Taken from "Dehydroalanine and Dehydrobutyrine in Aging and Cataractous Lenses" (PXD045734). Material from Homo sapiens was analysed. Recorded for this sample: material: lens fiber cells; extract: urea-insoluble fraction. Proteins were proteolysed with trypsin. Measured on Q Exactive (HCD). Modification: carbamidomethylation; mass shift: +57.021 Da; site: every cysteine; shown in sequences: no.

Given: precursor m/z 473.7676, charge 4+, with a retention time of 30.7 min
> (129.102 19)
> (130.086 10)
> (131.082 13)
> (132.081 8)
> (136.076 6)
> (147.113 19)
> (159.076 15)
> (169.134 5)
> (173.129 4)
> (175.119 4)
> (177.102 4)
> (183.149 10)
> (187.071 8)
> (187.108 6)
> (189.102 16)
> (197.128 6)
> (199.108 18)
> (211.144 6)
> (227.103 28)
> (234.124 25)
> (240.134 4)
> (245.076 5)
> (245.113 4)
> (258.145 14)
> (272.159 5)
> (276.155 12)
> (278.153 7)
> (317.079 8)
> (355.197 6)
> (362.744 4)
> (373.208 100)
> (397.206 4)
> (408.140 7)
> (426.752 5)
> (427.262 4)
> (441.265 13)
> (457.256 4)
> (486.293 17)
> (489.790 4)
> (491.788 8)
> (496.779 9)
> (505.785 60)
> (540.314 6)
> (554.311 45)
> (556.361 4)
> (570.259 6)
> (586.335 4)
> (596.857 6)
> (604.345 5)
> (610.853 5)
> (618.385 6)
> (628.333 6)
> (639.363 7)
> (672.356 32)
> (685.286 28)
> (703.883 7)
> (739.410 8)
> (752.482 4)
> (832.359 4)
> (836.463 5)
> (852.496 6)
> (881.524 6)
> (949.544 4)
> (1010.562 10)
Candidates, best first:
1. SALKRPVEQ[Deamidated]PLGEIPEK [very strong, 99%]
Modified residues: deamidation on Q9
Protein's organism: Homo sapiens
Precursor neutral mass: 1891.041 Da
Stretches of unproven order: S1-A2, K4-R5, P6-V7
Explained peaks:
147.113  y(1) +K
276.155  y(2) +E
373.208  y(3) +P
187.108  y(3)^2
486.293  y(4) +I
672.356  y(6) +GE
159.076  b(2) +SA
272.159  b(3) +L
556.361  b(5) +KR
752.482  b(7) +PV
881.524  b(8) +E
441.265  b(8)^2
1010.562  b(9) +Q[Deamidated]
505.785  b(9)^2
554.311  b(10)^2 +P
610.853  b(11)^2 +L
639.363  b(12)^2 +G
703.883  b(13)^2 +E
129.102  y(1)-H2O
130.086  y(1)-NH3
258.145  y(2)-H2O
355.197  y(3)-H2O
496.779  b(9)-H2O^2
131.082  a(2)
169.134  PV-CO internal
183.149  PL-CO internal
187.071  GE internal
197.128  PV internal
199.108  Q[Deamidated]P-CO internal
211.144  PL internal
227.103  Q[Deamidated]P internal
397.206  Q[Deamidated]PLG internal